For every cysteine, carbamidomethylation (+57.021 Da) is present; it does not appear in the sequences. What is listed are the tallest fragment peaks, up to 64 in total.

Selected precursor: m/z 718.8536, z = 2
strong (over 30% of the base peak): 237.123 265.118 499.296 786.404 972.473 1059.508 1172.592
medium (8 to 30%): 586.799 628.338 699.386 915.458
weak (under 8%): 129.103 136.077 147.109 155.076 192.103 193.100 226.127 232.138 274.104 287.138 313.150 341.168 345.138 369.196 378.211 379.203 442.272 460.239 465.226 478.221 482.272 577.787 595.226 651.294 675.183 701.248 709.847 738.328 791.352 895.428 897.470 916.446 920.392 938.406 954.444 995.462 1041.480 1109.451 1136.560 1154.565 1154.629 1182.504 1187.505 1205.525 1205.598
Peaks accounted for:
136.08  immonium Y
232.14  y2+
237.12  a2+
265.12  b2+
274.10  internal-SGE
345.14  internal-GESA
442.27  y4+
465.23  b4+
478.22  y10-NH3++
482.27  y5-NH3+
499.30  y5+
577.79  y12-H2O++
586.80  y12++
628.34  y6+
651.29  b6+
699.39  y7+
709.85  precursor-H2O++
738.33  b7+
786.40  y8+
791.35  b8-H2O+
915.46  y9+
920.39  b9-H2O+
938.41  b9+
972.47  y10+
1041.48  y11-H2O+
1059.51  y11+
1154.57  y12-H2O+
1172.59  y12+
ID: TYLSGESAEGPIGR, probability 0.99
Modified residues: none
Formula: C61H97N17O23
Theoretical neutral mass: 1435.6943 Da
Error: -1.2 ppm
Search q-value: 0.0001

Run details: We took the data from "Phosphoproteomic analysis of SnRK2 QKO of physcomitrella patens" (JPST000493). Phosphopeptide analysis by LC-MS/MS on a TripleTOF 5600; identification with Mascot and label-free quantification with Skyline. Sample conditions: organism: Physcomitrella patens. Cleavage enzyme: trypsin. Measured on TripleTOF 5600.